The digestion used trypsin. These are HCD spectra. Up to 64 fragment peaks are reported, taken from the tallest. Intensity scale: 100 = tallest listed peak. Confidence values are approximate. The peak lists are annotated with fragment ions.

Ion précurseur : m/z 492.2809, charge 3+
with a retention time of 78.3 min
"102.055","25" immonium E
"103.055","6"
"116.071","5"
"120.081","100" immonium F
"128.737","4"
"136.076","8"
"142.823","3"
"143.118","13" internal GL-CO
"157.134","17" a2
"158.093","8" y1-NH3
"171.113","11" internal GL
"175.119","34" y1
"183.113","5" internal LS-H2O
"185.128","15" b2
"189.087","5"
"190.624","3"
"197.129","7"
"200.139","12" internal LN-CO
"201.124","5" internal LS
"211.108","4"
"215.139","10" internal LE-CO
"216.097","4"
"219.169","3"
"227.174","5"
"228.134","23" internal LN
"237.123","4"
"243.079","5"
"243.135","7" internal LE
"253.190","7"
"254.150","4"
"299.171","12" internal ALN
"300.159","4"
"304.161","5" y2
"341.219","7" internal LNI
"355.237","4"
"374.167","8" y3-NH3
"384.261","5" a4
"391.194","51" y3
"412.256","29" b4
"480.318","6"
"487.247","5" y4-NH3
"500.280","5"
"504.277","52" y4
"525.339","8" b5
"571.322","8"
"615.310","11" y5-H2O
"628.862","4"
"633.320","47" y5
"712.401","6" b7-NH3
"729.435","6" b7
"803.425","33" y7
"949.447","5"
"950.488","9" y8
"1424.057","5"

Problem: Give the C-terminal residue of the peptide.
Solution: Arginine, symbol R.

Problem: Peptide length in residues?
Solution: Residues: 13.

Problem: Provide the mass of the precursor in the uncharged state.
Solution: Neutral mass: 1473.821 Da; formula: (m/z − 1.00728) × 3.

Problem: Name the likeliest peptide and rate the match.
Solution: LALNIFGLELSER, high, 98%

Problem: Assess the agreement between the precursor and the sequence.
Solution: Theory gives m/z 492.2803; the error is then +1.2 ppm.

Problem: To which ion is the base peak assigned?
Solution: Identity of m/z 120.081: immonium F - the immonium ion of phenylalanine.

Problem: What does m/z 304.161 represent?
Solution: Identity of m/z 304.161: y2 - the last 2 residues (ER), charge 1+.

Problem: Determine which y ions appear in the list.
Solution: y1, y2, y3, y4, y5, y7 and y8.